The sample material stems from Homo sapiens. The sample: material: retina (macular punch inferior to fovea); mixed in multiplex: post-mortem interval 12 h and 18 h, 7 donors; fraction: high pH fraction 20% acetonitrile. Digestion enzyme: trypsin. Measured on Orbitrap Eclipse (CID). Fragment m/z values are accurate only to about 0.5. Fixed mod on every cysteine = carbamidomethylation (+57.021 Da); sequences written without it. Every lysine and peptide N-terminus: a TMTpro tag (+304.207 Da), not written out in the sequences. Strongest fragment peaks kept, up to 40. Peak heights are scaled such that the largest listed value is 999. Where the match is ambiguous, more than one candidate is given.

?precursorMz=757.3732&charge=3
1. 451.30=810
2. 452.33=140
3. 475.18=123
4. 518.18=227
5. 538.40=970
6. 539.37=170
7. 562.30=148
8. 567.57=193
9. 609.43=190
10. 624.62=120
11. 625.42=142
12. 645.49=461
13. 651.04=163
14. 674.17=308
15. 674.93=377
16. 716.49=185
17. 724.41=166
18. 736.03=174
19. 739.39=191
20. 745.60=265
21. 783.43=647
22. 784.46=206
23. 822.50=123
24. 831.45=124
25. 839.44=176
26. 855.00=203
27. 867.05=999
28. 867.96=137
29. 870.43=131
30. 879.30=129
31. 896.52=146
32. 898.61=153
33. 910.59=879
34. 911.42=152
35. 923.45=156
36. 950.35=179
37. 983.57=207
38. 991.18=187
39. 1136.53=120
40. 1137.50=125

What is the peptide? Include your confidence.
1) DYTVSLDSDMDDASK (high)

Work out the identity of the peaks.
b_13²⁺ at 867.05, y_2 at 538.40, b_14²⁺ at 910.59, y_1 at 451.30, b_4 at 783.43, b_6 at 983.57, b_4 isotope at 784.46, y_3 at 609.43, b_10²⁺ at 716.49, y_5 at 839.44, y_2 isotope at 539.37, y_4 at 724.41, b_9²⁺ at 651.04, y_1 isotope at 452.33, b_5 at 870.43, b_12²⁺ at 831.45, b_12-H2O²⁺ or y_5-NH3 at 822.50

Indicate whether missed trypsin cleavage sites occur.
None were missed.

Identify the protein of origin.
Calmodulin-regulated spectrin-associated protein 2 (CAMSAP2, Q08AD1), residues 642 to 656.

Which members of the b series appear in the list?
b4, b5, b6, b9, b10, b12, b13 and b14.

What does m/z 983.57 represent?
Peak m/z 983.57 -> b_6: the first 6 residues (DYTVSL), charge 1+.